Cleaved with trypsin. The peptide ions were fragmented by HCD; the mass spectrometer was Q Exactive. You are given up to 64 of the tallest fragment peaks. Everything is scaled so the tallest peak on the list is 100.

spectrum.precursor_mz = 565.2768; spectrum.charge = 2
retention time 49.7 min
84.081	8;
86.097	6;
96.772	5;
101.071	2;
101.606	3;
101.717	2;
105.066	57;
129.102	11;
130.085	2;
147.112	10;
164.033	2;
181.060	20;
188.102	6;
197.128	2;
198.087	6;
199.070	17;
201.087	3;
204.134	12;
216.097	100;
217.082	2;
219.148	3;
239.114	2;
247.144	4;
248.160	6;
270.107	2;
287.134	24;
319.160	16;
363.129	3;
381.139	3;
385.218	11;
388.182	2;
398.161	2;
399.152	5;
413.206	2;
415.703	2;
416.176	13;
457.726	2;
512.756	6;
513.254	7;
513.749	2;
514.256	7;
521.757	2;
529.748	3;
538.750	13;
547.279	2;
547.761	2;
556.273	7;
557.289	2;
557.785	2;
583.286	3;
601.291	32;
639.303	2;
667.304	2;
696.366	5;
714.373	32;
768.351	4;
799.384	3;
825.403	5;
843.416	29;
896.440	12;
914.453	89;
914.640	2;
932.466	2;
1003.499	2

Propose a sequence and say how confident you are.
SQAEISEHTK
Match confidence: 99%

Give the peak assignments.
84.081 imm. K-NH3
86.097 imm. L/I
101.071 imm. Q
129.102 y1-H2O
130.085 y1-NH3
147.112 y1
188.102 a2
198.087 b2-H2O
199.070 b2-NH3
201.087 internal-AE
216.097 b2
217.082 internal-SE
239.114 internal-HT
248.160 y2
270.107 b3-NH3
287.134 b3
385.218 y3
388.182 a4
398.161 b4-H2O
399.152 b4-NH3
413.206 y7-H2O^2
416.176 b4
457.726 y8^2
512.756 y9-H2O^2
513.254 y9-H2O^2 isotope
514.256 y4
521.757 y9^2
556.273 p-H2O^2
583.286 y5-H2O
601.291 y5
696.366 y6-H2O
714.373 y6
825.403 y7-H2O
843.416 y7
896.440 y8-H2O
914.453 y8

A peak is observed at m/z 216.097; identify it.
m/z 216.097, ion b2, the first 2 residues (SQ), charge 1+.

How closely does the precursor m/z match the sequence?
The calculated m/z equals 565.2778; accordingly, the error equals -1.8 ppm.

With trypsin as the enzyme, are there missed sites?
No.

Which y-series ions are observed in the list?
y1, y2, y3, y4, y5, y6, y7, y8 and y9.